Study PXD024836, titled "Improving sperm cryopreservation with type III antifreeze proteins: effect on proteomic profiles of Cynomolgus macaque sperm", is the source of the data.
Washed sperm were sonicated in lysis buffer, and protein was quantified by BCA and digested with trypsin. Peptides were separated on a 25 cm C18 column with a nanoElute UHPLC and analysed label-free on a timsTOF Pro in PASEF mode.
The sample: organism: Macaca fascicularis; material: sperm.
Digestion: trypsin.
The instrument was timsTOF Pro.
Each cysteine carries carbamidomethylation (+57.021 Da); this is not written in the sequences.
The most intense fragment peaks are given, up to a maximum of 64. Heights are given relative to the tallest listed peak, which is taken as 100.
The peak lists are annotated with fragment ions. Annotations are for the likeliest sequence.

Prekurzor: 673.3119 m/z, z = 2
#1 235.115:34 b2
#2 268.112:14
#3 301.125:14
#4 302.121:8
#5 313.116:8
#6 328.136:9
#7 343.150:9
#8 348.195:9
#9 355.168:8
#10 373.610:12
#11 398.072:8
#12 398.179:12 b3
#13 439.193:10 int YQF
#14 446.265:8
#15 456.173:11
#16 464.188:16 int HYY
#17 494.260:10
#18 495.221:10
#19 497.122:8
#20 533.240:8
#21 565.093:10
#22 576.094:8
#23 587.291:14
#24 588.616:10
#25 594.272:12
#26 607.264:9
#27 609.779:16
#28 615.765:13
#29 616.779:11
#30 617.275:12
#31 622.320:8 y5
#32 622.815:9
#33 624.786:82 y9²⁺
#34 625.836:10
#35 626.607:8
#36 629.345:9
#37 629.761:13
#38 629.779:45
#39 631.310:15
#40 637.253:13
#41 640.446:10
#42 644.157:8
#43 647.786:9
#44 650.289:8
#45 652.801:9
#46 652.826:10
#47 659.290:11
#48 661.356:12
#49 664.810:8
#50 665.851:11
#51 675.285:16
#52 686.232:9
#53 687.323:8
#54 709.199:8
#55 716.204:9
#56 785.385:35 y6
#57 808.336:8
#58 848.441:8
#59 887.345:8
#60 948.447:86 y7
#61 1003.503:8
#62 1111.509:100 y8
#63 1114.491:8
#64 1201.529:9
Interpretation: PHYYYQFTAR (almost certain, 99%)
Formula: C65H84N16O16 | Calculated mass: 1344.6251 Da | Backbone bonds with an ion: 5 of 9 | Observed mass: 1344.609 Da | Order not fixed by the main ion series: Q6-R10